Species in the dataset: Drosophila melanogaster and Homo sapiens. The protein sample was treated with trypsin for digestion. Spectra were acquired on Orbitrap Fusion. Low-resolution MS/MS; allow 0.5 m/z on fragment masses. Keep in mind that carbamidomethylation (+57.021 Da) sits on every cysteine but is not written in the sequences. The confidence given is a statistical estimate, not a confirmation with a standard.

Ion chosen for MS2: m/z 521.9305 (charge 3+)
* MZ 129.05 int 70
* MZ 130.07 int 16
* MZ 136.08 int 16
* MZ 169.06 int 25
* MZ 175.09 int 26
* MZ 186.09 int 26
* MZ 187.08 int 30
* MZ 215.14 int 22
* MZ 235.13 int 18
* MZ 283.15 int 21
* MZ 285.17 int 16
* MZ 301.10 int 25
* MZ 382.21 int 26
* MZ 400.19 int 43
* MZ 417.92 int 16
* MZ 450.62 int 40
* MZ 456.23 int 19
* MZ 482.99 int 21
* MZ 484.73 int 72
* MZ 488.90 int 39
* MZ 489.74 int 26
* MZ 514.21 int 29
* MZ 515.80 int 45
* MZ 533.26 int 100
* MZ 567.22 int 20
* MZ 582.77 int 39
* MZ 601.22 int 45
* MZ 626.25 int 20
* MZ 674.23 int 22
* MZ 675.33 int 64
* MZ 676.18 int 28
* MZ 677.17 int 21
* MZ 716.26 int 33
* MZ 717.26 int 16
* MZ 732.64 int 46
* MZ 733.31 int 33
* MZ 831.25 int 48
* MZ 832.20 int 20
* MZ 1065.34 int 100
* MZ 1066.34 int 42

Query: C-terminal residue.
R = arginine.

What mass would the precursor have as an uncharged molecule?
Multiplying (m/z − 1.00728) by 3 gives a neutral mass of 1562.770 Da.

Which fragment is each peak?
ion	m/z
y1	175.09
y4	514.21
y5	601.22
y5²⁺	301.10
y6	716.26
y7	831.25
y8²⁺	484.73
y9	1065.34
y9²⁺	533.26
y10²⁺	582.77
y12²⁺	675.33
y12³⁺	450.62
y13²⁺	732.64
y13³⁺	488.90
b2	215.14
b4	400.19
b4-H2O	382.21
a2	187.08
precursor-H2O³⁺	515.80
y6 13C	717.26
y7 13C	832.20
y9 13C	1066.34

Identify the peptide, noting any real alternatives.
1. VDGKVPHDDSPIER - 99%

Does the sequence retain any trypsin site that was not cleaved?
Missed cleavage count: 1; located after K4.

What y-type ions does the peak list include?
y1, y4, y5, y6, y7, y8, y9, y10, y12 and y13.

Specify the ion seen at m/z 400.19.
The ion at m/z 400.19 is b4, corresponding to the first 4 residues (VDGK), charge 1+.